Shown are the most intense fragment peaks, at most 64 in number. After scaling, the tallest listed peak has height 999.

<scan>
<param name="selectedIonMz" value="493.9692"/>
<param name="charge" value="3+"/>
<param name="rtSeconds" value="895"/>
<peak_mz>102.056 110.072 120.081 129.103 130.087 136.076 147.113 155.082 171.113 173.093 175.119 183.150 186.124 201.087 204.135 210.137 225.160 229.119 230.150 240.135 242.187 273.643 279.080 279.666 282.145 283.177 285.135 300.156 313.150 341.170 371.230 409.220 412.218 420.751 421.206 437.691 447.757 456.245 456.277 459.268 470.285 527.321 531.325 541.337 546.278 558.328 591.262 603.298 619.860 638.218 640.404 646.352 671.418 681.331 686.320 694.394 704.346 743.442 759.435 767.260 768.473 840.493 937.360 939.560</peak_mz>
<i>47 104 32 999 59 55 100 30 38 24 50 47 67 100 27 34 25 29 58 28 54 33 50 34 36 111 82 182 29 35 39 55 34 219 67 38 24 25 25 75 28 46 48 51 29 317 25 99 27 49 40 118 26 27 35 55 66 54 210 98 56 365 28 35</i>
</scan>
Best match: KADLVLPNGLNVVK (90%)
Elemental formula: C67H118N18O19; Error: +2.5 ppm; Share of listed intensity explained: 38%; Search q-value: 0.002; Protein match: Glycogen [starch] synthase (LOC116286757, A0A6P8H1C4); Residues: 263-276; Neutral mass: 1478.886 Da
Ions assigned: y1-H2O (129.103) | y1-NH3 (130.087) | y1 (147.113) | y4 2+ (230.150) | y8 2+ (420.751) | b5 (527.321) | b6 (640.404) | y7 (743.442) | y8 (840.493)

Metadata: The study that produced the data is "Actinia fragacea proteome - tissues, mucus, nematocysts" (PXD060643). This one is from Actinia fragacea. Conditions of this sample: extract: SDT buffer protein extract, trypsin digest. Proteins were digested with trypsin. How were the spectra acquired? On Q Exactive HF, using HCD.